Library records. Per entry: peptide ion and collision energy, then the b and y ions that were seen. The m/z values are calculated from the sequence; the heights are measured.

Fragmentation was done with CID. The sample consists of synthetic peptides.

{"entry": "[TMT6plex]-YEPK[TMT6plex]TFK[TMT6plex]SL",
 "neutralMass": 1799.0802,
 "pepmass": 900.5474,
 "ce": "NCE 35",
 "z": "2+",
 "msms": [[1407.861, 180, "y8"], [1278.819, 800, "y7"], [1224.703, 50, "b6"], [1181.766, 20, "y6"], [1077.635, 40, "b5"], [976.587, 90, "b4"], [835.000, 360, "b8 2+"], [824.508, 200, "y5"], [791.484, 710, "b7 2+"], [723.460, 80, "y4"], [704.434, 220, "y8 2+"], [639.913, 1000, "y7 2+"], [619.329, 10, "b3"], [612.855, 30, "b6 2+"], [591.387, 20, "y6 2+"], [576.392, 70, "y3"], [522.276, 440, "b2"], [393.234, 170, "b1"]]}

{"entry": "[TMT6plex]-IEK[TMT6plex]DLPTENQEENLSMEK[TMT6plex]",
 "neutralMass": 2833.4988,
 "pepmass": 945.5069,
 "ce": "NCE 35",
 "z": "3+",
 "msms": [[1890.932, 100, "y14"], [1777.848, 50, "y13"], [1755.953, 10, "b11"], [1680.795, 10, "y12"], [1626.910, 10, "b10"], [1579.747, 20, "y11"], [1498.852, 50, "b9"], [1450.704, 80, "y10"], [1384.809, 70, "b8"], [1336.662, 50, "y9"], [1255.766, 30, "b7"], [1246.633, 70, "y17 2+"], [1230.122, 190, "b17 2+"], [1208.603, 170, "y8"], [1182.112, 40, "y16 2+"], [1165.601, 30, "b16 2+"], [1100.081, 170, "b15 2+"], [1079.560, 220, "y7"], [1057.666, 420, "b5"], [1056.565, 650, "b14 2+"], [1000.023, 630, "b13 2+"], [950.518, 120, "y6"], [889.427, 100, "y13 2+"], [878.480, 520, "b11 2+"], [836.475, 200, "y5"], [829.555, 70, "b3"], [813.959, 200, "b10 2+"], [790.377, 40, "y11 2+"], [749.930, 250, "b9 2+"], [725.856, 40, "y10 2+"], [723.391, 670, "y4"], [692.908, 180, "b8 2+"], [636.359, 200, "y3"], [628.387, 80, "b7 2+"], [577.863, 50, "b6 2+"], [529.337, 180, "b5 2+"], [505.318, 140, "y2"], [472.794, 1000, "b4 2+"], [472.297, 90, "b2"], [415.281, 20, "b3 2+"], [376.276, 150, "y1"], [343.254, 40, "b1"]]}

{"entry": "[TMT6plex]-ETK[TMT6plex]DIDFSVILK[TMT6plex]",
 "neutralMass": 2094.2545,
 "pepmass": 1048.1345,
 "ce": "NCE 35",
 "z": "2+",
 "msms": [[1737.056, 90, "y11"], [1719.993, 380, "b11"], [1636.009, 40, "y10"], [1606.909, 380, "b10"], [1493.825, 310, "b9"], [1394.757, 90, "b8"], [1307.725, 100, "b7"], [1278.751, 110, "y9"], [1163.724, 550, "y8"], [1160.656, 1000, "b6"], [935.613, 970, "y6"], [932.545, 830, "b4"], [869.032, 280, "y11 2+"], [860.500, 150, "b11 2+"], [818.508, 110, "y10 2+"], [817.518, 120, "b3"], [803.958, 370, "b10 2+"], [788.544, 150, "y5"], [747.416, 170, "b9 2+"], [701.512, 80, "y4"], [697.882, 70, "b8 2+"], [654.366, 20, "b7 2+"], [602.444, 210, "y3"], [580.832, 90, "b6 2+"], [489.360, 260, "y2"], [460.260, 30, "b2"], [376.276, 210, "y1"], [359.213, 30, "b1"]]}

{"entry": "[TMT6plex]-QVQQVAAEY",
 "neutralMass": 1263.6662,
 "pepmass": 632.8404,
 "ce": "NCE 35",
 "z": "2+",
 "msms": [[1083.600, 95, "b8"], [954.557, 952, "b7"], [883.520, 952, "b6"], [812.483, 1000, "b5"], [713.414, 238, "b4"], [680.325, 48, "y6"], [585.356, 143, "b3"], [552.266, 95, "y5"], [457.297, 95, "b2"], [453.198, 286, "y4"], [382.161, 191, "y3"], [311.124, 238, "y2"]]}

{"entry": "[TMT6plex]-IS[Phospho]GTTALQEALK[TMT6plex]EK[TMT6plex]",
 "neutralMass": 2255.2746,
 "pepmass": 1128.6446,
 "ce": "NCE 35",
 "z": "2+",
 "msms": [[1914.035, 50, "y13"], [1881.013, 180, "b13"], [1751.971, 80, "b12"], [1747.037, 540, "y12"], [1690.015, 90, "y11"], [1588.967, 200, "y10"], [1487.920, 330, "y9"], [1416.883, 380, "y8"], [1394.713, 170, "b11"], [1303.799, 430, "y7"], [1281.629, 150, "b10"], [1210.592, 260, "b9"], [1175.740, 330, "y6"], [1081.549, 1000, "b8"], [1046.697, 730, "y5"], [975.660, 260, "y4"], [957.521, 140, "y13 2+"], [953.491, 190, "b7"], [941.010, 810, "b13 2+"], [876.489, 490, "b12 2+"], [874.022, 440, "y12 2+"], [862.576, 500, "y3"], [845.511, 80, "y11 2+"], [840.407, 210, "b6"], [794.987, 80, "y10 2+"], [769.369, 30, "b5"], [744.464, 80, "y9 2+"], [708.945, 20, "y8 2+"], [668.322, 30, "b4"], [652.403, 30, "y7 2+"], [567.274, 10, "b3"], [510.253, 70, "b2"], [505.318, 240, "y2"], [376.276, 550, "y1"], [343.254, 130, "b1"]]}

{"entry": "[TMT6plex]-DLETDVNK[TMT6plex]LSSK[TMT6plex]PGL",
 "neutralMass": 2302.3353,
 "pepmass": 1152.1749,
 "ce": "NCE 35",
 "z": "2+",
 "msms": [[1959.153, 40, "y14"], [1846.069, 20, "y13"], [1717.026, 50, "y12"], [1660.916, 50, "b11"], [1615.978, 40, "y11"], [1573.884, 70, "b10"], [1500.951, 190, "y10"], [1486.852, 140, "b9"], [1401.883, 120, "y9"], [1373.768, 110, "b8"], [1287.840, 60, "y8"], [1086.628, 290, "b14 2+"], [1058.117, 60, "b13 2+"], [1016.510, 80, "b7"], [1009.590, 1000, "b12 2+"], [980.080, 550, "y14 2+"], [930.582, 160, "y7"], [923.538, 130, "y13 2+"], [902.467, 80, "b6"], [859.017, 120, "y12 2+"], [830.962, 30, "b11 2+"], [817.498, 160, "y6"], [808.493, 100, "y11 2+"], [803.398, 390, "b5"], [787.445, 30, "b10 2+"], [750.979, 310, "y10 2+"], [743.930, 30, "b9 2+"], [730.466, 70, "y5"], [701.445, 40, "y9 2+"], [688.371, 40, "b4"], [687.387, 20, "b8 2+"], [644.424, 60, "y8 2+"], [643.434, 70, "y4"], [587.324, 100, "b3"], [458.281, 40, "b2"], [345.197, 100, "b1"]]}

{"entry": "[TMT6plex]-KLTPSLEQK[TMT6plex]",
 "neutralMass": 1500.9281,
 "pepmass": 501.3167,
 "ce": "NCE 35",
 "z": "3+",
 "msms": [[998.608, 20, "b7"], [930.546, 20, "y6"], [869.566, 70, "b6"], [833.493, 20, "y5"], [756.482, 70, "b5"], [746.461, 40, "y4"], [633.377, 410, "y3"], [572.397, 560, "b3"], [563.837, 840, "b8 2+"], [516.300, 60, "y7 2+"], [504.334, 50, "y2"], [471.349, 170, "b2"], [465.777, 1000, "y6 2+"], [435.287, 410, "b6 2+"], [417.250, 50, "y5 2+"], [378.744, 40, "b5 2+"], [376.276, 620, "y1"], [373.734, 130, "y4 2+"], [358.265, 150, "b1"], [317.192, 80, "y3 2+"], [286.702, 20, "b3 2+"], [252.671, 80, "y2 2+"]]}

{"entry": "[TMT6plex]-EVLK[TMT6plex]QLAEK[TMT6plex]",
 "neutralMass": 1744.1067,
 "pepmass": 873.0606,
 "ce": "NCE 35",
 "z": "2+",
 "msms": [[1386.908, 210, "y8"], [1369.846, 700, "b8"], [1287.840, 230, "y7"], [1240.803, 390, "b7"], [1174.756, 260, "y6"], [1169.766, 390, "b6"], [1056.682, 390, "b5"], [928.623, 340, "b4"], [817.498, 530, "y5"], [693.958, 1000, "y8 2+"], [689.440, 370, "y4"], [685.426, 330, "b8 2+"], [644.424, 350, "y7 2+"], [620.905, 170, "b7 2+"], [587.882, 130, "y6 2+"], [585.387, 140, "b6 2+"], [576.355, 560, "y3"], [571.365, 250, "b3"], [528.845, 150, "b5 2+"], [505.318, 320, "y2"], [464.815, 40, "b4 2+"], [458.281, 270, "b2"], [376.276, 620, "y1"], [359.213, 290, "b1"]]}

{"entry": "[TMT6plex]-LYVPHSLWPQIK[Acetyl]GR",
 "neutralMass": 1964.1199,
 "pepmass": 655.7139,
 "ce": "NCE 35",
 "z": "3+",
 "msms": [[1225.693, 20, "b8"], [1126.637, 70, "y9"], [1039.605, 80, "y8"], [926.530, 280, "b6"], [896.011, 20, "b13 2+"], [867.501, 30, "b12 2+"], [839.498, 50, "b5"], [782.448, 20, "b11 2+"], [740.441, 1000, "y6"], [725.906, 30, "b10 2+"], [702.439, 30, "b4"], [680.878, 10, "y11 2+"], [661.877, 10, "b9 2+"], [643.389, 30, "y5"], [632.352, 10, "y10 2+"], [613.350, 360, "b8 2+"], [605.386, 280, "b3"], [520.311, 310, "b7 2+"], [515.330, 30, "y4"], [506.318, 100, "b2"], [463.768, 430, "b6 2+"], [420.252, 140, "b5 2+"], [402.246, 30, "y3"], [370.724, 60, "y6 2+"], [343.254, 10, "b1"]]}

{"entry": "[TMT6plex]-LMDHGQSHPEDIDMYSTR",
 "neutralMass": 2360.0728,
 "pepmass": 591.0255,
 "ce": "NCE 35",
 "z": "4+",
 "msms": [[1226.536, 34, "y10"], [1129.483, 17, "y9"], [1000.440, 169, "y8"], [944.400, 17, "y16 2+"], [918.416, 169, "b14 2+"], [911.461, 34, "b6"], [886.886, 68, "y15 2+"], [885.413, 68, "y7"], [852.896, 441, "b13 2+"], [818.357, 203, "y14 2+"], [795.383, 51, "b12 2+"], [789.846, 17, "y13 2+"], [772.329, 441, "y6"], [738.841, 186, "b11 2+"], [729.661, 34, "b17 3+"], [726.381, 34, "b4"], [695.978, 34, "b16 3+"], [682.301, 34, "y11 2+"], [681.327, 34, "b10 2+"], [657.302, 305, "y5"], [613.772, 627, "y10 2+"], [612.613, 51, "b14 3+"], [568.279, 1000, "b8 2+"], [565.245, 119, "y9 2+"], [545.907, 51, "y14 3+"], [530.591, 186, "b12 3+"], [526.900, 136, "y13 3+"], [526.262, 373, "y4"], [499.750, 51, "b7 2+"], [492.896, 813, "b11 3+"], [474.295, 51, "b2"], [456.234, 85, "b6 2+"], [454.554, 254, "b10 3+"], [443.210, 17, "y7 2+"], [392.205, 34, "b5 2+"], [363.694, 85, "b4 2+"], [363.199, 271, "y3"], [343.254, 34, "b1"], [263.635, 17, "y4 2+"]]}

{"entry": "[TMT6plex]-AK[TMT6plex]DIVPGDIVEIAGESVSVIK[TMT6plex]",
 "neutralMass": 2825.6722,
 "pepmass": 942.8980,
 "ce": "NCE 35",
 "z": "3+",
 "msms": [[1842.042, 12, "y16"], [1572.941, 12, "y13"], [1466.898, 24, "b10"], [1459.857, 24, "y12"], [1367.830, 12, "b9"], [1360.788, 48, "y11"], [1254.746, 36, "b8"], [1231.746, 48, "y10"], [1226.209, 940, "b20 2+"], [1169.667, 286, "b19 2+"], [1139.719, 12, "b7"], [1120.133, 357, "b18 2+"], [1118.662, 167, "y9"], [1076.617, 452, "b17 2+"], [1047.625, 440, "y8"], [1027.601, 167, "y18 2+"], [1027.083, 274, "b16 2+"], [990.603, 119, "y7"], [985.645, 155, "b5"], [983.567, 679, "b15 2+"], [921.525, 155, "y16 2+"], [919.045, 202, "b14 2+"], [890.535, 1000, "b13 2+"], [886.576, 24, "b4"], [861.561, 226, "y6"], [855.016, 548, "b12 2+"], [844.488, 12, "y14 2+"], [798.474, 464, "b11 2+"], [774.529, 238, "y5"], [773.492, 71, "b3"], [733.953, 143, "b10 2+"], [684.419, 107, "b9 2+"], [675.460, 714, "y4"], [627.877, 190, "b8 2+"], [588.428, 202, "y3"], [493.326, 71, "b5 2+"], [489.360, 595, "y2"], [443.792, 24, "b4 2+"], [387.250, 36, "b3 2+"], [376.276, 262, "y1"]]}

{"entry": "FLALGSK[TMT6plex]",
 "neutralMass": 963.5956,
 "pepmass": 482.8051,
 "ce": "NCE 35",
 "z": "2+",
 "msms": [[704.450, 330, "y5"], [633.413, 260, "y4"], [589.334, 80, "b6"], [520.329, 1000, "y3"], [502.302, 150, "b5"], [463.308, 360, "y2"], [445.281, 490, "b4"], [409.271, 180, "y6 2+"], [376.276, 220, "y1"], [352.729, 100, "y5 2+"], [332.197, 440, "b3"], [261.160, 190, "b2"]]}